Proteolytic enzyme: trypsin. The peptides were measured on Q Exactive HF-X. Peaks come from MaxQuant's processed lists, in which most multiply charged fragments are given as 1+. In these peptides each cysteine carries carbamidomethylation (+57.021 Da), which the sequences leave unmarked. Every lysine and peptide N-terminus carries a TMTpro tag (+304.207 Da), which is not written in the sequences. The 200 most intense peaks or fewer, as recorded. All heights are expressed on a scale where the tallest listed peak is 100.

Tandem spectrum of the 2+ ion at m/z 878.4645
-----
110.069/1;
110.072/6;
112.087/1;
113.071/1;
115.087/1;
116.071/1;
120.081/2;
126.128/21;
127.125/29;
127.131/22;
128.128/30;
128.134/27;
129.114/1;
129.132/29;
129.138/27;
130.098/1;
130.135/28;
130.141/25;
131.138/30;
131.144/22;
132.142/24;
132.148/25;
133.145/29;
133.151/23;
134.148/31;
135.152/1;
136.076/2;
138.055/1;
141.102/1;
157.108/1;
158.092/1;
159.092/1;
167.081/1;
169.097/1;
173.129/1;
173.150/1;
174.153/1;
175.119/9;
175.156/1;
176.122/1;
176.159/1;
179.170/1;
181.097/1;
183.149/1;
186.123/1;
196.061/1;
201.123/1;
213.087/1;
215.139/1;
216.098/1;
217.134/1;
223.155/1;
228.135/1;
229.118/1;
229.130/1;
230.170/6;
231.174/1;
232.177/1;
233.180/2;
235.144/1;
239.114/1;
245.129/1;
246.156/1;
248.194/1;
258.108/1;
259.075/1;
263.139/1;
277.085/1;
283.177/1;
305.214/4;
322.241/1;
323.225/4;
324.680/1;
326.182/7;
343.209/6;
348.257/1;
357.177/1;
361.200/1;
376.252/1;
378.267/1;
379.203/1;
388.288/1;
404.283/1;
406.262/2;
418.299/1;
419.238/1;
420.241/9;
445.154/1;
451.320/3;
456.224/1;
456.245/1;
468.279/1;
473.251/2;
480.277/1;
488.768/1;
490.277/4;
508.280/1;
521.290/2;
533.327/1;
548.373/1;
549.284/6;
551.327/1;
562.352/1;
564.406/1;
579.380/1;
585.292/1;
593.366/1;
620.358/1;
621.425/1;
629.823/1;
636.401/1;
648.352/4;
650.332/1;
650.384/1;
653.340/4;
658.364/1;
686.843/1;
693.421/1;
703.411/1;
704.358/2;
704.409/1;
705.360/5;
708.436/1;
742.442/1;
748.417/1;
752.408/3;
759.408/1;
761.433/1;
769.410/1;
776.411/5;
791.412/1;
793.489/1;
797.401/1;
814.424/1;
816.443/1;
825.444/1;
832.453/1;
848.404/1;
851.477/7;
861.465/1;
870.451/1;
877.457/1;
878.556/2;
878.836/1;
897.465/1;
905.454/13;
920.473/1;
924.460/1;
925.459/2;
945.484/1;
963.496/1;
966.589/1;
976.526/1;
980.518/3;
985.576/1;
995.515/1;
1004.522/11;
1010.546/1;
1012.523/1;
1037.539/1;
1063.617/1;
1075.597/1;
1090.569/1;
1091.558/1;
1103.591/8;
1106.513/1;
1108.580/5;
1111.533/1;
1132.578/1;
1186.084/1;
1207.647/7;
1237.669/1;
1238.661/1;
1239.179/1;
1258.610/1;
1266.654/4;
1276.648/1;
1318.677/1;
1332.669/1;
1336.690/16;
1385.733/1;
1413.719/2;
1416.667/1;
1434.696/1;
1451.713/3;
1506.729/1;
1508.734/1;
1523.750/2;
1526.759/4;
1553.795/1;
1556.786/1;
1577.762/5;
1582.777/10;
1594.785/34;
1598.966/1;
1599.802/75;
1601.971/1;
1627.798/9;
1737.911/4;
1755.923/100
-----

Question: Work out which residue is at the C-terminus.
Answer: The residue is arginine (R).

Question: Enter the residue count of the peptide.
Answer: 12 residues.

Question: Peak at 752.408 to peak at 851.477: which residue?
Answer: Between the peaks lies a gap of 99.069, matching valine (V), for which the residue mass is 99.068.

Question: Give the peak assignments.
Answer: 1755.923: p+; 134.148: tag reporter; 131.138: tag reporter; 128.128: tag reporter; 127.125: tag reporter; 129.132: tag reporter; 133.145: tag reporter; 130.135: tag reporter; 128.134: tag reporter; 129.138: tag reporter; 132.148: tag reporter; 130.141: tag reporter; 132.142: tag reporter; 133.151: tag reporter; 127.131: tag reporter; 131.144: tag reporter; 126.128: tag reporter; 1336.690: y11+; 905.454: b5+; 1004.522: b6+; 175.119: y1+; 420.241: b1+; 1103.591: b7+; 851.477: y7+; 326.182: y3-NH3+; 1207.647: y10+; 343.209: y3+; 549.284: b2+; 1108.580: y9+; 776.411: b4+; 648.352: b3+; 305.214: whole tag; 653.340: y5+; 1266.654: b8+; 490.277: y4+; 752.408: y6+; 980.518: y8+; 136.076: imm(Y); 120.081: imm(F); 473.251: y4-NH3+; 521.290: a2+; 1413.719: b9+; 620.358: a3+; 1318.677: y11-H2O+; 357.177: int. EVQ; 112.087: imm(R-NH3); 1238.661: a8+; 158.092: y1-NH3+; 246.156: y2+; 229.130: y2-NH3+; 976.526: a6+; 157.108: y1-H2O+; 1091.558: y9-NH3+; 877.457: a5+; 748.417: a4+; 176.122: y1+ iso1; 1075.597: a7+; 963.496: y8-NH3+; 456.245: int. VQEV; 135.152: tag reporter; 129.114: imm(R); 1385.733: a9+; 1090.569: y9-H2O+

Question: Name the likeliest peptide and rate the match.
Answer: DEVQEVVYFPAR 99%

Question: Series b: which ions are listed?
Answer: b1, b2, b3, b4, b5, b6, b7, b8 and b9.

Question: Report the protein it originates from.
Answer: Secernin-2 (SCRN2, A0A9F2MVD3), residues 38 to 49.